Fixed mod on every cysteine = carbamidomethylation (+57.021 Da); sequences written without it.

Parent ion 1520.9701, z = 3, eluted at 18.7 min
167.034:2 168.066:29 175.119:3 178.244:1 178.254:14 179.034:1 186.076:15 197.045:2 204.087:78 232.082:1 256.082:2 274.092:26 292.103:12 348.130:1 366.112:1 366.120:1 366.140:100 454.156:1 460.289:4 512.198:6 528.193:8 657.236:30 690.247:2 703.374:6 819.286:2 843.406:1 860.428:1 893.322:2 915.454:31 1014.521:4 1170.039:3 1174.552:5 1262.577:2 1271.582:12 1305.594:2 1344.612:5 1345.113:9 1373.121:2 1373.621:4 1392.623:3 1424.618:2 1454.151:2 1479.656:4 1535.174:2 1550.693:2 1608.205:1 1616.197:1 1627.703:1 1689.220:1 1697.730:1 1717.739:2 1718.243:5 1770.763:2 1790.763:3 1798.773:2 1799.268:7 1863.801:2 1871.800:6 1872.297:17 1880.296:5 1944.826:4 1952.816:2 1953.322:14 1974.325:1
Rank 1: GLTFQQNASSMCVPDQDTAIR, glycosylated (about 2222 Da of glycan, composition uncertain)
Chance of being right: 0.90
Precursor neutral mass: 4559.888 Da
Assignments: 168.066: HexNAc-2H2O oxonium, 175.119: y1, 186.076: HexNAc-H2O oxonium, 204.087: HexNAc oxonium, 274.092: NeuAc-H2O oxonium, 292.103: NeuAc oxonium, 366.140: HexHexNAc oxonium, 460.289: y4, 512.198: HexHexNAcFuc oxonium, 528.193: Hex2HexNAc oxonium, 657.236: HexHexNAcNeuAc oxonium, 703.374: y6, 843.406: b8-NH3, 860.428: b8, 915.454: y8, 1014.521: y9, 1170.039: Y0²⁺, 1174.552: y10, 1271.582: Y1²⁺, 1305.594: y11, 1344.612: Y1+Fuc²⁺, 1345.113: Y1+Fuc²⁺ iso1, 1373.121: Y2²⁺, 1373.621: Y2²⁺ iso1, 1392.623: y12, 1424.618: b13, 1454.151: Y3²⁺, 1479.656: y13, 1535.174: Y4²⁺, 1550.693: y14, 1616.197: Y5²⁺

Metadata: The sample comes from Homo sapiens. Cleaved with trypsin. Data were collected with HCD fragmentation on Orbitrap Fusion Lumos.